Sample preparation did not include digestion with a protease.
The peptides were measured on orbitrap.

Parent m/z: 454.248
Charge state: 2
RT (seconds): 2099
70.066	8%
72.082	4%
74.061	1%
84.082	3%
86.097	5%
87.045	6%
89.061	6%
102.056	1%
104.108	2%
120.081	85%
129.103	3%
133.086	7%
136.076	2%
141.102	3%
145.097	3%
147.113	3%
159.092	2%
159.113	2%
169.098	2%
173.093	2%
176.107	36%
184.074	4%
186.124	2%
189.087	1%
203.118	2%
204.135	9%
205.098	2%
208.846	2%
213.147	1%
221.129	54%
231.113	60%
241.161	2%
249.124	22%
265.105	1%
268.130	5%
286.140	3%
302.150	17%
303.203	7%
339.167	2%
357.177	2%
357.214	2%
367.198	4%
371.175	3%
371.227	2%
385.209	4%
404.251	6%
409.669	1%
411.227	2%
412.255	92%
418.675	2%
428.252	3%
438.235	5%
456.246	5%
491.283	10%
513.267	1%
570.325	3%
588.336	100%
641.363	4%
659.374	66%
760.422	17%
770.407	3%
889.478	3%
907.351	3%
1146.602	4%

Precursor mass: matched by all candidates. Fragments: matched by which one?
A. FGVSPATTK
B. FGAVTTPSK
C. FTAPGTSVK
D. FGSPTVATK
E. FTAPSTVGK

FTAPSTVGK (E). Matched b and y fragment ions: 3 for A, 3 for B, 6 for C, 3 for D and 9 for E.

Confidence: very strong
Explained peaks: P immonium = 70.07; V immonium = 72.08; T immonium = 74.06; K-NH3 immonium = 84.08; F immonium = 120.08; y1-H2O = 129.10; int(AP-CO) = 141.10; int(TA-CO) = 145.10; y1 = 147.11; int(AP) = 169.10; int(TA) = 173.09; y2-H2O = 186.12; int(ST) = 189.09; y2 = 204.14; a2 = 221.13; b2-H2O = 231.11; b2 = 249.12; int(PST-H2O) = 268.13; int(PST) = 286.14; b3-H2O = 302.15; y3 = 303.20; int(TAPS) = 357.18; int(PSTV) = 385.21; y4 = 404.25; y5 = 491.28; y6-H2O = 570.33; y6 = 588.34; y7-H2O = 641.36; y7 = 659.37; y8 = 760.42